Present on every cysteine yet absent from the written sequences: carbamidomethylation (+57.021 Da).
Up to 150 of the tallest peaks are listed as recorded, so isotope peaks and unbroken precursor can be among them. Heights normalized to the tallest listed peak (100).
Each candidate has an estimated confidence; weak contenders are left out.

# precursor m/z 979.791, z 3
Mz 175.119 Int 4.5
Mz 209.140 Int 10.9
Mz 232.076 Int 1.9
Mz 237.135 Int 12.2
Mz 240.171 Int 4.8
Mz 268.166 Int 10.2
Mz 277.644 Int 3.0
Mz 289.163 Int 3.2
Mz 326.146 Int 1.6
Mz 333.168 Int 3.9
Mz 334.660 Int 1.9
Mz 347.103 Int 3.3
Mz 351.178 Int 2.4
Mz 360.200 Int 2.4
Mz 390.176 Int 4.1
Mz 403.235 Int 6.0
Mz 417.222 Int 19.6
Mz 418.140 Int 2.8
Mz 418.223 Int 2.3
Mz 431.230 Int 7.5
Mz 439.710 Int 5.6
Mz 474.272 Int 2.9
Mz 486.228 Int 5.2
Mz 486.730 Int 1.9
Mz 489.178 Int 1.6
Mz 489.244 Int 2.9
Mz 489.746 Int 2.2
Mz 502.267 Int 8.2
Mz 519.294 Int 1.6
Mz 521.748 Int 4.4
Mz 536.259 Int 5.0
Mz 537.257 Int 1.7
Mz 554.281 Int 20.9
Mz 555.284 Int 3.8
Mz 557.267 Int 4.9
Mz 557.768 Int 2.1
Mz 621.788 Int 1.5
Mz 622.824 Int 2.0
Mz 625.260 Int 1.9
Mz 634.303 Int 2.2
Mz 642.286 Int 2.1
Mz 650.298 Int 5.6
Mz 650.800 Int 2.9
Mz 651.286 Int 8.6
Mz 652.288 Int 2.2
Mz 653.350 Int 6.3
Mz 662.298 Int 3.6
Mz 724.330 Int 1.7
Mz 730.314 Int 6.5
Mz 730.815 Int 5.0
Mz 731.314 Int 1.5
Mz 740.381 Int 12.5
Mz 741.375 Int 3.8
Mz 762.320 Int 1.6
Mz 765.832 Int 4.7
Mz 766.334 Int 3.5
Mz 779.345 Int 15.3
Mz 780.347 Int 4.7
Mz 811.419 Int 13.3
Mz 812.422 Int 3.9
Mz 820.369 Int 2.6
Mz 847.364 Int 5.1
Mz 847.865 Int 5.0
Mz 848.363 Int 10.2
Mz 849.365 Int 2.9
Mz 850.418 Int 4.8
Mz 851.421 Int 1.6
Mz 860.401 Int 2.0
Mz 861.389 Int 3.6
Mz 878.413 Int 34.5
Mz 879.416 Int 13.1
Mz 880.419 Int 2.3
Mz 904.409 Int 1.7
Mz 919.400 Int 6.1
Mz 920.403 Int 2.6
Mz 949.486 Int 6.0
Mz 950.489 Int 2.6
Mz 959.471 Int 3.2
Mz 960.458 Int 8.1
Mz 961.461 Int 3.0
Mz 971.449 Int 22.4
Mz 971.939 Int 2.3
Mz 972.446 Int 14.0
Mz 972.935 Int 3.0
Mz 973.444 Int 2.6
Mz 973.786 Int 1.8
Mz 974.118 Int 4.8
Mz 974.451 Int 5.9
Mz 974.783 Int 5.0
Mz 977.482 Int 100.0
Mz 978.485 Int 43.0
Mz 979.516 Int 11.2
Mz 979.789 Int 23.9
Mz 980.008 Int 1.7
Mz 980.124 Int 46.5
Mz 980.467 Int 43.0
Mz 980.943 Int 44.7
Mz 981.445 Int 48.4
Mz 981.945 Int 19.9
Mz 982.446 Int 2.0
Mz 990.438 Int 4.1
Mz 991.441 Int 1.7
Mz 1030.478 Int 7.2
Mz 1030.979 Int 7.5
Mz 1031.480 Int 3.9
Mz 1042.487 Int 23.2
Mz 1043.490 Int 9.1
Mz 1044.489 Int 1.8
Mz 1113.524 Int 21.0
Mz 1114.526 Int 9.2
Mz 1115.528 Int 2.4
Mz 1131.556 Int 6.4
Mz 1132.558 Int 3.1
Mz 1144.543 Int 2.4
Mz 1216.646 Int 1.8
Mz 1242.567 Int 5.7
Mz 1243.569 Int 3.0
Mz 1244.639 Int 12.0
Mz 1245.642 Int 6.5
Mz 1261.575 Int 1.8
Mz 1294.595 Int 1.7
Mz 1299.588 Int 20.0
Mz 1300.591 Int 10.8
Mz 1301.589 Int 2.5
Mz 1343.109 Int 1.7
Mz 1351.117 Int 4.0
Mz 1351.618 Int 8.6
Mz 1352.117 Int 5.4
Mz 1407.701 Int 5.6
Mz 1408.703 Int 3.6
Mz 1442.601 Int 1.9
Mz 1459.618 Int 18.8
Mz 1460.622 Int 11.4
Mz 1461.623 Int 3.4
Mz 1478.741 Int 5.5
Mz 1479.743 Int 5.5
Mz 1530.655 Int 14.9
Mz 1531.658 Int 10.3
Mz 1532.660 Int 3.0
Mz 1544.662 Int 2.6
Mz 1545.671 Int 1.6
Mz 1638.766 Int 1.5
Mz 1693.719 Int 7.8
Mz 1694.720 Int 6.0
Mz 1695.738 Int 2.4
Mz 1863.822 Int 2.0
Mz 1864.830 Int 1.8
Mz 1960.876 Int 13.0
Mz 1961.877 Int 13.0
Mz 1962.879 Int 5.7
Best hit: HVNGQDQVVPGLYACGEAACASVHGANR (confidence 0.99)
Elemental formula: C121H189N41O41S2; Explained intensity: 80%; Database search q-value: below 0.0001; Observed mass: 2936.351 Da; Stretches of unproven order: H1-V2, G4-Q5
Annotation:
175.119	y1
209.140	a2
232.076	internal-AC
237.135	b2
268.166	internal-PGL
277.644	y5²⁺
289.163	y2
326.146	b6²⁺
333.168	b3-H2O
347.103	internal-CGE
351.178	b3
360.200	y3
390.176	b7²⁺
417.222	y4
418.140	internal-ACGE
418.223	y4 isotope
431.230	internal-PGLY
439.710	b8²⁺
486.228	y9²⁺
486.730	y9²⁺ isotope
489.244	b9²⁺
489.746	b9²⁺ isotope
502.267	internal-PGLYA
521.748	y10²⁺
536.259	b5
554.281	y5
555.284	y5 isotope
557.267	y11²⁺
557.768	y11²⁺ isotope
621.788	y12²⁺
622.824	b12²⁺
650.298	y13²⁺
650.800	y13²⁺ isotope
651.286	b6
652.288	b6 isotope
653.350	y6
662.298	internal-PGLYAC
730.314	y14²⁺
730.815	y14²⁺ isotope
731.314	y14²⁺ 2nd isotope
740.381	y7
762.320	b7-NH3
765.832	y15²⁺
766.334	y15²⁺ isotope
779.345	b7
780.347	b7 isotope
811.419	y8
812.422	y8 isotope
847.364	y16²⁺
847.865	y16²⁺ isotope
848.363	y16²⁺ 2nd isotope
850.418	a8
851.421	a8 isotope
860.401	b8-H2O
861.389	b8-NH3
878.413	b8
879.416	b8 isotope
880.419	b8 2nd isotope
904.409	b17-NH3²⁺
949.486	a9
950.489	a9 isotope
959.471	b9-H2O
960.458	b9-NH3
961.461	b9-NH3 isotope
971.449	y9
971.939	y19-H2O²⁺
972.446	y9 isotope
973.444	y9 2nd isotope
974.118	parent-NH3³⁺
974.451	parent-NH3³⁺ isotope
974.783	parent-NH3³⁺ 2nd isotope
977.482	b9
978.485	b9 isotope
979.789	parent³⁺
980.124	parent³⁺ isotope
1030.478	y20²⁺
1030.979	y20²⁺ isotope
1031.480	y20²⁺ 2nd isotope
1042.487	y10
1043.490	y10 isotope
1044.489	y10 2nd isotope
1113.524	y11
1114.526	y11 isotope
1115.528	y11 2nd isotope
1131.556	b11
1132.558	b11 isotope
1216.646	a12
1242.567	y12
1243.569	y12 isotope
1244.639	b12
1245.642	b12 isotope
1299.588	y13
1300.591	y13 isotope
1301.589	y13 2nd isotope
1351.117	y26²⁺
1351.618	y26²⁺ isotope
1352.117	y26²⁺ 2nd isotope
1407.701	b13
1408.703	b13 isotope
1442.601	y14-NH3
1459.618	y14
1460.622	y14 isotope
1461.623	y14 2nd isotope
1478.741	b14
1479.743	b14 isotope
1530.655	y15
1531.658	y15 isotope
1532.660	y15 2nd isotope
1638.766	b15
1693.719	y16
1694.720	y16 isotope
1695.738	y16 2nd isotope
1863.822	y18
1864.830	y18 isotope
1960.876	y19
1961.877	y19 isotope
1962.879	y19 2nd isotope

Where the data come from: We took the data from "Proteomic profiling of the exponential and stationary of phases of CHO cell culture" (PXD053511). The sample under study is from Cricetulus griseus. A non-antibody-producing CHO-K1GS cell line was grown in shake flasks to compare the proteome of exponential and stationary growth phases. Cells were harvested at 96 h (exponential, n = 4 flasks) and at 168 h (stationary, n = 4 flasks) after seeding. Experimental condition: strain: CHO-K1GS (non-antibody producing); material: cell pellet; medium: CD FortiCHO with 4 mM L-glutamine; treatment: cycloheximide before harvest; dose: 100 µg/ml for 5 min; time: 96 h (exponential phase). Cleavage enzyme: trypsin. MS2 spectra: HCD, acquired on Orbitrap Eclipse.